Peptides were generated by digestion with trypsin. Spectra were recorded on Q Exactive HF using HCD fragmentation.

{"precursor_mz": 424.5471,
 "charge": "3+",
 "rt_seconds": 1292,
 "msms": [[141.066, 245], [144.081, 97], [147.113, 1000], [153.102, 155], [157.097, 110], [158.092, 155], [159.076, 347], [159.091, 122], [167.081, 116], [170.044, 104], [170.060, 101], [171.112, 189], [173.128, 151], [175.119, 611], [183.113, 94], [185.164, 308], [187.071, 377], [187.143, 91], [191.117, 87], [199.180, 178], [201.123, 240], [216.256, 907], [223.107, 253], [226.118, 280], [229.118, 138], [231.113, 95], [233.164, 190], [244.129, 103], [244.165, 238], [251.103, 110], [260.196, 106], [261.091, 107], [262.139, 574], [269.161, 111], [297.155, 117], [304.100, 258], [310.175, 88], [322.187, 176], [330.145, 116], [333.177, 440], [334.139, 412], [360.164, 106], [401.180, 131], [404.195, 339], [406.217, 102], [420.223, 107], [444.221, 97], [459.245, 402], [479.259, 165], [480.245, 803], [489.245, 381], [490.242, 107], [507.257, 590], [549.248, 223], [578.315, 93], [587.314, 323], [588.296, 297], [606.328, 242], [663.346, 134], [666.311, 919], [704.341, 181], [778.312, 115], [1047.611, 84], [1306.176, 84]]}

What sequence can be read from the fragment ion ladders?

Precursor m/z 424.5471 at 3+ works out to 1270.619 Da neutral mass.

Beginning at water plus a proton (19.018), read the y ions from the C-terminus:
y1 147.113: +128.095 = K
y2 262.139: +115.026 = D
y3 333.177: +71.038 = A
y4 480.245: +147.068 = F
y? 666.311: +186.066 = a gap that could be W, or A + D, or E + G
Between the last y ion and the whole peptide (MH+): 605.32 = an unassigned stretch

b series, N-terminal residue first, counted from a proton (1.007):
b? 420.223: +419.216 = an unassigned stretch
b? 507.257: +87.034 = S
b? 606.328: +99.071 = V
b? 663.346: +57.018 = G

Across the two ladders, b 663.346 to the complement of y 480.245: 129.04 = E

Putting the steps together: [gap 419.216]SVGEFADK. This is not a full sequence.

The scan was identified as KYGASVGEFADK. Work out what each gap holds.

419.216 = KYGA (calculated 419.217)
The peptide's calculated mass is 1270.619 Da.

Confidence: secure, 99%
Assignments:
mz,ion
147.11,y1
262.14,y2
333.18,y3
480.25,y4
666.31,y6
420.22,b4
507.26,b5
606.33,b6
663.35,b7
244.13,y2-H2O
489.25,b5-H2O
479.26,a5
334.14,GEF internal